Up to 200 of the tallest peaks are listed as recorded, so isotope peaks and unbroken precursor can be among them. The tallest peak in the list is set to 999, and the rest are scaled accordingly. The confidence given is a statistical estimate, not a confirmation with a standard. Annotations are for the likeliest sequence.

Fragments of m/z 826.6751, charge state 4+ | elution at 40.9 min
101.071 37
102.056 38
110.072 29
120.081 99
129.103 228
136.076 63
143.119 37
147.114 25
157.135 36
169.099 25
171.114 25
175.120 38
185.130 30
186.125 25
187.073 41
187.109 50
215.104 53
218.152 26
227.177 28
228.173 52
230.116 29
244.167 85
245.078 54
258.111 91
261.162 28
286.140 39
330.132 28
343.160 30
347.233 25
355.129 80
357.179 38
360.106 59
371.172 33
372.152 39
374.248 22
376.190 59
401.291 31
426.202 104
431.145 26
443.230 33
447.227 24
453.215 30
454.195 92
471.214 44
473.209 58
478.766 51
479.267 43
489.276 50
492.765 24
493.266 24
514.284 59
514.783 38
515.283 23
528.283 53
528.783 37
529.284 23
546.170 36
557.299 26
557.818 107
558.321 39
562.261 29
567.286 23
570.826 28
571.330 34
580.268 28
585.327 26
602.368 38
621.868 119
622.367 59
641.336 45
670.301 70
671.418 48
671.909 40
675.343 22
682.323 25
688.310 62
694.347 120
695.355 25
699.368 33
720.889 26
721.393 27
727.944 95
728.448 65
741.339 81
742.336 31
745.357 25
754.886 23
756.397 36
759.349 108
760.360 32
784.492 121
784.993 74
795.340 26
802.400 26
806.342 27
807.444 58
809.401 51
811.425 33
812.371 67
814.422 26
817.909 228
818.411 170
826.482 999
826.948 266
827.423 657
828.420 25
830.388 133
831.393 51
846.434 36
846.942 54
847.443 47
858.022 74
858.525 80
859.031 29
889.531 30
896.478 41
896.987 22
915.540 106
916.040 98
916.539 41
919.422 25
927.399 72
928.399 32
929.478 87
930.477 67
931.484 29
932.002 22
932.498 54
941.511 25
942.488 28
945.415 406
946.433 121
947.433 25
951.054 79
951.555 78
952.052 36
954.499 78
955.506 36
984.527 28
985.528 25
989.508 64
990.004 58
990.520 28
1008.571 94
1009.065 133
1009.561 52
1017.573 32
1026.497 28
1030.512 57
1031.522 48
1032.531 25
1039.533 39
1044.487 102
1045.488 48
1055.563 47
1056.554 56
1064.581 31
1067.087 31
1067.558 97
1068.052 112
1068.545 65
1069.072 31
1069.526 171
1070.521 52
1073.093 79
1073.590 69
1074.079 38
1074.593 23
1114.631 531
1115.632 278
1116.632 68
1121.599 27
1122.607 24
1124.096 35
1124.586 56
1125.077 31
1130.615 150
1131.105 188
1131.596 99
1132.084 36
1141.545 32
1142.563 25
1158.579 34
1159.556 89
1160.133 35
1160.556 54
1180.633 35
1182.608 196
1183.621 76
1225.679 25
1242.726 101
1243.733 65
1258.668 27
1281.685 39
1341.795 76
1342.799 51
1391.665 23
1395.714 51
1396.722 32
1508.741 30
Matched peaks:
y1 +R: 175.120
y3 +II: 401.291
y7: 889.531
y9 +AG: 1017.573
y10 +P: 1114.631
y10++: 557.818
y11 +K: 1242.726
y11++: 621.868
y12 +V: 1341.795
y13++ +I: 727.944
y14++ +L: 784.492
y15++ +F: 858.022
y16++ +D: 915.540
y17++ +A: 951.054
y18++ +D: 1008.571
y19++ +E: 1073.093
y20++ +D: 1130.615
y25+++: 896.478
b6: 688.310
b7 +A: 759.349
b8 +A: 830.388
b9 +D: 945.415
b9++: 473.209
b10 +V: 1044.487
b11++ +D: 580.268
b15++: 795.340
b28++: 1508.741
y19-NH3++: 1064.581
y20-H2O++: 1121.599
b6-H2O: 670.301
b7-H2O: 741.339
b7-H2O++: 371.172
b8-H2O: 812.371
b9-H2O: 927.399
a1: 102.056
int. PA: 169.099
int. AD: 187.073
int. DV-CO: 187.109
int. DV: 215.104
int. LI: 227.177
int. VK: 228.173
int. DE: 245.078
int. AAD: 258.111
int. FL: 261.162
int. ADV: 286.140
int. DVD: 330.132
int. EAAA: 343.160
int. AADV: 357.179
int. DED: 360.106
int. FLI: 374.248
int. DFL: 376.190
int. DEDA: 431.145
int. ADFL: 447.227
int. DFLI: 489.276
imm. F: 120.081
imm. Y: 136.076
y10++ M+1: 558.321
y11++ M+1: 622.367
y13++ M+1: 728.448
b7-H2O M+1: 742.336
y14++ M+1: 784.993
b8 M+1: 831.393
y15++ M+1: 858.525
y15++ M+2: 859.031
y16++ M+1: 916.040
y16++ M+2: 916.539
b9-H2O M+1: 928.399
y17++ M+1: 951.555
y17++ M+2: 952.052
y18++ M+1: 1009.065
y18++ M+2: 1009.561
b10 M+1: 1045.488
y19++ M+1: 1073.590
y10 M+1: 1115.632
y10 M+2: 1116.632
y11 M+1: 1243.733
y12 M+1: 1342.799
Top candidate: EAMREAAADVDEDADFLIVKPAGPYLDIIR
Chance of being right: 0.99
Modified residues: none; Error: +6.7 ppm; Bonds covered: 21 of 29; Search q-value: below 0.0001; Protein: Delta-aminolevulinic acid dehydratase (hemB, Q72DS3); Position in protein: 234-263; Observed mass: 3302.671 Da

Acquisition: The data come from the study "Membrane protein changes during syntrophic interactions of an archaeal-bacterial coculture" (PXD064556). Organisms in this study: Nitratidesulfovibrio vulgaris str. Hildenborough and Methanococcus maripaludis S2. The sample: material: whole cells; medium: CCMA medium, anaerobic, 37 °C; time: stationary phase. The proteins were cleaved with trypsin. MS2 spectra: HCD, acquired on Orbitrap Exploris 480.